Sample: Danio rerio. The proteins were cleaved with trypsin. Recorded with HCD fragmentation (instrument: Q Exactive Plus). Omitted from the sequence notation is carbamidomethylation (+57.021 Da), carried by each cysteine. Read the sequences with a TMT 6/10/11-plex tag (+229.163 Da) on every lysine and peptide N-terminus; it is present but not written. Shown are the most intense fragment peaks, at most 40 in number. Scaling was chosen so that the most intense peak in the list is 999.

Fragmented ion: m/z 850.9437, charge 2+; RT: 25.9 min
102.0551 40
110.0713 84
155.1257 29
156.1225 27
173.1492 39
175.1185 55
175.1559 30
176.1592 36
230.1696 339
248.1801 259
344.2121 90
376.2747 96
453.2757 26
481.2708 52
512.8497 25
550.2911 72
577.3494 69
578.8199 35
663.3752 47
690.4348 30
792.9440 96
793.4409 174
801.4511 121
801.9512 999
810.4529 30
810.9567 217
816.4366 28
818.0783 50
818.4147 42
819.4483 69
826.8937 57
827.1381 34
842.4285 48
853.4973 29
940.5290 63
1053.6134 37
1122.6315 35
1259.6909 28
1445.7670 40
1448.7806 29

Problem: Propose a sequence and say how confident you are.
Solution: NHS(ph)ISYISNK (99%)

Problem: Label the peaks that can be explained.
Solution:
  110.0713 H immonium
  230.1696 cleaved tag
  344.2121 b1
  376.2747 y1
  453.2757 a2
  481.2708 b2
  550.2911 b3-H3PO4
  577.3494 y3
  663.3752 b4-H3PO4
  690.4348 y4
  801.9512 p-H3PO4²⁺
  842.4285 p-NH3²⁺
  853.4973 y5
  940.5290 y6
  1053.6134 y7
  1122.6315 y8-H3PO4
  1259.6909 y9-H3PO4

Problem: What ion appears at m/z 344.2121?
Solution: m/z 344.2121 is due to b1, that is, the first residue (N), charge 1+.